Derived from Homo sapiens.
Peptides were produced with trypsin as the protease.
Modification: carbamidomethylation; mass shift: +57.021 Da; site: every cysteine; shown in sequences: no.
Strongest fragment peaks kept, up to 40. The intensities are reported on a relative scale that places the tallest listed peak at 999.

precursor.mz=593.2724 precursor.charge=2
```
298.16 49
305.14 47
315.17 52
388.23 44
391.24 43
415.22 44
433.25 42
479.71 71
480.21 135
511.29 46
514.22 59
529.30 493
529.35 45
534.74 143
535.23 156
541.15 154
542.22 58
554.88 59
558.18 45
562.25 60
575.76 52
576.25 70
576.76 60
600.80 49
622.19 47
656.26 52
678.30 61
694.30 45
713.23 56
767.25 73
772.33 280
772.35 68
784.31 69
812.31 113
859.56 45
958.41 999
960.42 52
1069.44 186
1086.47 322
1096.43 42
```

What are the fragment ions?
{"415.22": "y4-NH3", "479.71": "y7(2+)", "511.29": "y5-H2O", "529.30": "y5", "534.74": "y8-H2O(2+)", "535.23": "y8-NH3(2+)", "558.18": "internal QWY(ph)", "772.33": "y6", "958.41": "y7", "1069.44": "y8-NH3", "1086.47": "y8"}

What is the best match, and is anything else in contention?
VQWY(ph)PEGVK
Assignment confidence: very strong, 99%

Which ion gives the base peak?
The peak at m/z 958.41 is the ion y7, which here means the last 7 residues (WYPEGVK), charge 1+.

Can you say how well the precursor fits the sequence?
+3.0 ppm, based on a calculated m/z of 593.2706.

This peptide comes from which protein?
(E3-independent) E2 ubiquitin-conjugating enzyme (UBE2O, Q9C0C9), residues 124 to 132.